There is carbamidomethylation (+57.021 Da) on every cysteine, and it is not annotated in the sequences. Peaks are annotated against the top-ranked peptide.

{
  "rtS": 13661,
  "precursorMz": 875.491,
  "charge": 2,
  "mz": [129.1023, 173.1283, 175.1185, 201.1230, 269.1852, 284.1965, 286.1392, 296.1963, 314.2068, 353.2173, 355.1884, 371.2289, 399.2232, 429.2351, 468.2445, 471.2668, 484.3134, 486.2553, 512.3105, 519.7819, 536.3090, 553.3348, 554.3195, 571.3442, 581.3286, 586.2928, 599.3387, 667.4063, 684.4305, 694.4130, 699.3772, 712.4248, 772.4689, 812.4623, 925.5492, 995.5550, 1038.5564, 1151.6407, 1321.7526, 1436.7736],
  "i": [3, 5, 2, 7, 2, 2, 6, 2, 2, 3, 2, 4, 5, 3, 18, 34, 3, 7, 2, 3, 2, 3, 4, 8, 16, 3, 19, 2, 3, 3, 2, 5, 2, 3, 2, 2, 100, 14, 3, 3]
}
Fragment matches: 175.12 y1+ | 471.27 y4+ | 586.29 y5+ | 699.38 y6+ | 812.46 y7+ | 1038.56 y9+ | 519.78 y9++ | 1151.64 y10+ | 1321.75 y12+ | 1436.77 y13+ | 201.12 b2+ | 314.21 b3+ | 429.24 b4+ | 486.26 b5+ | 599.34 b6+ | 712.42 b7+ | 296.20 b3-H2O+ | 468.24 b5-H2O+ | 581.33 b6-H2O+ | 694.41 b7-H2O+ | 173.13 a2+ | 571.34 a6+ | 684.43 a7+ | 284.20 GLI internal | 286.14 LDG internal | 399.22 LLDG internal
First choice: SLLDGLIPELLDPQAR
Confidence: very strong
Mods: none
Explained intensity: 89%
Observed mass: 1748.967 Da

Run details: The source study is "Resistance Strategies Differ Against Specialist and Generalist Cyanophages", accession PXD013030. Sample conditions: organism: Synechococcus; treatment: cyanophage infection. The sample was digested using trypsin. Data were collected with HCD fragmentation on Q Exactive.